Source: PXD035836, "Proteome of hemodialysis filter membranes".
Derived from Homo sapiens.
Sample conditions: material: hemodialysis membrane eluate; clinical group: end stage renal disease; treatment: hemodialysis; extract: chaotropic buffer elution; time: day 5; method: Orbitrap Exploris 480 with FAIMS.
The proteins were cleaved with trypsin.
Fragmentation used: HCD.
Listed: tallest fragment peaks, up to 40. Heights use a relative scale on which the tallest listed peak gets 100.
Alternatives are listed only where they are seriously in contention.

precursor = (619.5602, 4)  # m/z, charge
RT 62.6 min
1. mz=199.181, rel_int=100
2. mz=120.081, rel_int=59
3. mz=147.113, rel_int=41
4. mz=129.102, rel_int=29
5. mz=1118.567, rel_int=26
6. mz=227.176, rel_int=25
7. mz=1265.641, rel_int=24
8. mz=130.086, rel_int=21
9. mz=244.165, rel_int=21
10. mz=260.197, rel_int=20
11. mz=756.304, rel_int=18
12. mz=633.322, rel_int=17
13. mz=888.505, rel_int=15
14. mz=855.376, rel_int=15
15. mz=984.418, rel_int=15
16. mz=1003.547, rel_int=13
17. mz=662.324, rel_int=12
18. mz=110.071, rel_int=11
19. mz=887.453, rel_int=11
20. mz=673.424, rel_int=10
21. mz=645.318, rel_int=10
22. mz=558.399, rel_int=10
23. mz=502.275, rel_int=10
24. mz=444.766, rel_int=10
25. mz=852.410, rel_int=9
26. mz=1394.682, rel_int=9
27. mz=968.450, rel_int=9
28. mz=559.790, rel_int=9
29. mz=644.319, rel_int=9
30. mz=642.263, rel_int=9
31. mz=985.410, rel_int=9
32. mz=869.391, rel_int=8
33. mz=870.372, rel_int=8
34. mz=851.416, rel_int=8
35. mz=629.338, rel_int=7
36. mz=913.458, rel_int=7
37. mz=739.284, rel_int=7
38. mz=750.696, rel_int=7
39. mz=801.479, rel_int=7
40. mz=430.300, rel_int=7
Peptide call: ILNN(+0.98)GHAFNVEFDDSQDKAVLK - leaning, 75%; alternatively ILN(+0.98)NGHAFNVEFDDSQDKAVLK - doubtful, 15%
Localization is not certain.
Ions assigned (best match):
1. mz=199.181, rel_int=100, assignment=a2
2. mz=120.081, rel_int=59, assignment=immonium F
3. mz=147.113, rel_int=41, assignment=y1
4. mz=129.102, rel_int=29, assignment=y1-H2O
5. mz=1118.567, rel_int=26, assignment=y10
6. mz=227.176, rel_int=25, assignment=b2
7. mz=1265.641, rel_int=24, assignment=y11
8. mz=130.086, rel_int=21, assignment=y1-NH3
9. mz=244.165, rel_int=21, assignment=unassigned
10. mz=260.197, rel_int=20, assignment=y2
11. mz=756.304, rel_int=18, assignment=unassigned
12. mz=633.322, rel_int=17, assignment=y11++
13. mz=888.505, rel_int=15, assignment=y8
14. mz=855.376, rel_int=15, assignment=unassigned
15. mz=984.418, rel_int=15, assignment=unassigned
16. mz=1003.547, rel_int=13, assignment=y9
17. mz=662.324, rel_int=12, assignment=unassigned
18. mz=110.071, rel_int=11, assignment=immonium H
19. mz=887.453, rel_int=11, assignment=unassigned
20. mz=673.424, rel_int=10, assignment=y6
21. mz=645.318, rel_int=10, assignment=unassigned
22. mz=558.399, rel_int=10, assignment=y5
23. mz=502.275, rel_int=10, assignment=y9++
24. mz=444.766, rel_int=10, assignment=y8++
25. mz=852.410, rel_int=9, assignment=unassigned
26. mz=1394.682, rel_int=9, assignment=y12
27. mz=968.450, rel_int=9, assignment=unassigned
28. mz=559.790, rel_int=9, assignment=y10++
29. mz=644.319, rel_int=9, assignment=unassigned
30. mz=642.263, rel_int=9, assignment=unassigned
31. mz=985.410, rel_int=9, assignment=unassigned
32. mz=869.391, rel_int=8, assignment=unassigned
33. mz=870.372, rel_int=8, assignment=unassigned
34. mz=851.416, rel_int=8, assignment=b8-NH3
35. mz=629.338, rel_int=7, assignment=unassigned
36. mz=913.458, rel_int=7, assignment=y16++
37. mz=739.284, rel_int=7, assignment=unassigned
38. mz=750.696, rel_int=7, assignment=unassigned
39. mz=801.479, rel_int=7, assignment=y7
40. mz=430.300, rel_int=7, assignment=y4